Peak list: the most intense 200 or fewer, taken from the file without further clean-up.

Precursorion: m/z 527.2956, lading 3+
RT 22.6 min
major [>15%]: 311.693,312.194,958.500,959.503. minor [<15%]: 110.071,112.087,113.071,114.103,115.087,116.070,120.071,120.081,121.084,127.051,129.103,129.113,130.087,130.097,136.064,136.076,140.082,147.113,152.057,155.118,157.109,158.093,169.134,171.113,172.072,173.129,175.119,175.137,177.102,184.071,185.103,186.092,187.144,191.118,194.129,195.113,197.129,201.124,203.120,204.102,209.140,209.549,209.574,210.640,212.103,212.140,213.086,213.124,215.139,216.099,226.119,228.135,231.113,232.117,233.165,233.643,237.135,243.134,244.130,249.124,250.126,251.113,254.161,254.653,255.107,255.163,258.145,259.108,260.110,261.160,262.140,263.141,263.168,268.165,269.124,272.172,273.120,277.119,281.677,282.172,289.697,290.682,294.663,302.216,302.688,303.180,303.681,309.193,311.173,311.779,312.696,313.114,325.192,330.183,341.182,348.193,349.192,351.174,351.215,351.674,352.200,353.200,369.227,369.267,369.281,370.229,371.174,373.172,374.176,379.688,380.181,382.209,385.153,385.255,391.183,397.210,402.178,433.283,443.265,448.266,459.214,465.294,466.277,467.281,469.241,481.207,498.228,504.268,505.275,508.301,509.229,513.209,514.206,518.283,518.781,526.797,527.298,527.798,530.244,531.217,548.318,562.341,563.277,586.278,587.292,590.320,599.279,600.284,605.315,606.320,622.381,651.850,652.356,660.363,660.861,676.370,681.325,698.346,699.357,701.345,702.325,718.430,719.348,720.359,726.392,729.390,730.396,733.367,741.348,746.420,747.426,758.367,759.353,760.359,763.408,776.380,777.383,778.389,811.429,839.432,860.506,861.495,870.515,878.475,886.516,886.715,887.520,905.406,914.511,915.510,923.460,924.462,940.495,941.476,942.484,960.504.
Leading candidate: FLSIERPDPRPPR (fairly confident)
Modifications: none
Precursor mass error: +1.2 ppm
Explained intensity: 70%
Bonds covered: 9 of 12
Precursor neutral mass: 1578.865 Da
Stretches of unproven order: F1-L2, I4-E5, P7-D8
Peak assignments:
mz,ion
112.087,imm. R-NH3
120.081,imm. F
121.084,imm. F M+1
129.113,imm. R
157.109,y1-H2O
158.093,y1-NH3
173.129,internal LS-CO
175.119,y1
195.113,internal PP
201.124,internal LS
213.086,internal PD
215.139,internal IE-CO
233.165,a2
243.134,internal IE
254.161,y2-H2O
254.653,y4-NH3++
255.163,y2-H2O M+1
261.160,b2
263.168,y4++
272.172,y2
303.180,y5-NH3++
303.681,y5-NH3++ M+1
311.693,y5++
312.194,y5++ M+1
312.696,y5++ M+2
330.183,b3-H2O
348.193,b3
351.215,y3-H2O
352.200,y3-NH3
353.200,y3-NH3 M+1
369.227,y3
370.229,y3 M+1
443.265,b4-H2O
448.266,internal PRPP
498.228,internal ERPD
508.301,y4-NH3
527.298,parent+++
590.320,b5
622.381,y5
651.850,y11-NH3++
652.356,y11-NH3++ M+1
660.363,y11++
660.861,y11++ M+1
718.430,a6
729.390,b6-NH3
730.396,b6-NH3 M+1
746.420,b6
747.426,b6 M+1
940.495,b8-H2O
941.476,b8-NH3
942.484,b8-NH3 M+1
958.500,b8
959.503,b8 M+1
960.504,b8 M+2
Likely co-fragmented peptide: EFGNTLEDK (2+), giving y1 147.113, y2 262.140, b2 277.119, y3 391.183, y4 504.268, y5 605.315, y7 776.380

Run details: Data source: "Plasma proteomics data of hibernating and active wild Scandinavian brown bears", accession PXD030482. Source organism: Ursus arctos arctos. Plasma proteomics of wild subadult Scandinavian brown bears sampled during hibernation (winter) and in the active state (summer). Paired winter and summer samples from the same bears allow identification of proteins linked to hibernation physiology. EDTA plasma denatured with deoxycholate, reduced, alkylated, 50K MWCO filtration, permeate trypsin digested, StageTip desalted; nanoLC (C18, 60 min gradient) Q Exactive HF, data-dependent top-20 HCD, positive mode. The sample: material: blood plasma (EDTA); extract: 50K MWCO filter permeate. Digestion of the proteins employed trypsin. Which instrument and fragmentation? Q Exactive HF and HCD.